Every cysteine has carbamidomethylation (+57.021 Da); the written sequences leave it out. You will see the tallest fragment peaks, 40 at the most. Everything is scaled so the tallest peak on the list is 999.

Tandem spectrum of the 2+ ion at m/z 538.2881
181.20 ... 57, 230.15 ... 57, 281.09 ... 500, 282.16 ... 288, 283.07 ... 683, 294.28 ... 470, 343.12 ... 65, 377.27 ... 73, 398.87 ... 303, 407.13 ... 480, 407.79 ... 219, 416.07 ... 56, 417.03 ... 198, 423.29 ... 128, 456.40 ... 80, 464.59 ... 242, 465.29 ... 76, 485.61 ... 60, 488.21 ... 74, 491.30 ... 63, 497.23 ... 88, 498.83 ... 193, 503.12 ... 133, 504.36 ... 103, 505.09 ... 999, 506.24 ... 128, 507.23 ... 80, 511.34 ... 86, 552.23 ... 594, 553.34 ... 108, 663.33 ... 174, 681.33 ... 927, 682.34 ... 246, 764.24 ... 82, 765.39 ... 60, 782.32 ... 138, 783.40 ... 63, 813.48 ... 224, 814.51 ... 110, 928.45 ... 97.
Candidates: {"FDK[Label:2H(4)]EEEIR[Label:13C(6)]": 0.99}
Mass error: +2.4 ppm
Cleavages seen: 7 of 7
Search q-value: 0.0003
Protein: Stalled ribosome sensor GCN1 (GCN1, Q92616)
Order taken from the database: none
Marked peaks: y1 (181.20); y2 (294.28); b3-18 (377.27); y6^2 (407.13); y3 (423.29); y4 (552.23); y4+i (553.34); y5-18 (663.33); y5 (681.33); y5+i (682.34); b6-18 (764.24); b6 (782.32); b6+i (783.40); y6 (813.48); y6+i (814.51); y7 (928.45)

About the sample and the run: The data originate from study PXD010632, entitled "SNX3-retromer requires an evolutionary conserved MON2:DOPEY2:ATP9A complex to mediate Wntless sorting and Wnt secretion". Sample species: Homo sapiens. Recorded for this sample: strain: RPE-1; material: cell lysate; extract: GFP nanotrap immunoprecipitation; silac channels: GFP (light), GFP-SNX3 (medium), GFP-SNX12 (heavy). Digestion protease: trypsin. The mass spectrometer used was LTQ Orbitrap Velos, with CID as the fragmentation method. MS2 resolution: low (0.5 m/z tolerance).